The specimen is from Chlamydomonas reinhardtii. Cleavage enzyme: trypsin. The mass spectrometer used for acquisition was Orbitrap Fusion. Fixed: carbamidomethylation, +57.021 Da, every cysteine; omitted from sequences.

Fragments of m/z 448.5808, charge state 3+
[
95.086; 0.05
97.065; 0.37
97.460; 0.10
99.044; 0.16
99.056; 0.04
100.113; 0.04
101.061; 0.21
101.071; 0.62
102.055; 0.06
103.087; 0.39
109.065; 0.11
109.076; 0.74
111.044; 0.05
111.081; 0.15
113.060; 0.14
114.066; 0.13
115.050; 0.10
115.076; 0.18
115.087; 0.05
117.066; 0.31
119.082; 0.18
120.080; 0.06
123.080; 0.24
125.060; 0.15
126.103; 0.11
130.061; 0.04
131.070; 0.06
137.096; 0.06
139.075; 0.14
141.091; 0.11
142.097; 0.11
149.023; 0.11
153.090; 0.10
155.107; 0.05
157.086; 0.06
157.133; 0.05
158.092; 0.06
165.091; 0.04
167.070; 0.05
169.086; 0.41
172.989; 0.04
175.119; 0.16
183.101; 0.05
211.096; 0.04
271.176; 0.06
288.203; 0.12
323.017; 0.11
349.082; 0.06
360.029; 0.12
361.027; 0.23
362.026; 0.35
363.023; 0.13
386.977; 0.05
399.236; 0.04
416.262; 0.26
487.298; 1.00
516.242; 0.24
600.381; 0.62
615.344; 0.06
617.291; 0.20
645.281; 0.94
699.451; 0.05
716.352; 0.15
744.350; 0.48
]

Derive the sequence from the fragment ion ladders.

The 3+ precursor at m/z 448.5808 corresponds to a neutral mass of 1342.721 Da.

y series, read from the C-terminus, starting from water plus a proton (19.018):
y1 175.119: +156.101 = R
y2 288.203: +113.084 = L/I
y3 416.262: +128.059 = Q
y4 487.298: +71.036 = A
y5 600.381: +113.083 = L/I
y6 699.451: +99.070 = V
MH+ minus the last y ion: 644.28 = a gap, left open

Stepping through the b ions from the N-terminus, beginning from a proton (1.007):
b ion 516.242: +515.235 = a gap, left open
b ion 645.281: +129.039 = E
b ion 744.350: +99.069 = V

Sequence with mass gaps: <515.235>EVLAQLR. L is written for L/I.

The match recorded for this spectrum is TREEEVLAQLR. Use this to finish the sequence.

515.235 = TREE (calculated 515.234)
The whole peptide comes to 1342.720 Da, against 1342.721 measured.

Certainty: 99%
Peak assignments: y1 (175.119); y2 (288.203); y3 (416.262); y4 (487.298); y5 (600.381); y6 (699.451); b4 (516.242); b5 (645.281); b6 (744.350); y1-17 (158.092); y2-17 (271.176); y3-17 (399.236); a5 (617.291); a6 (716.352); imm Q (101.071); imm E (102.055)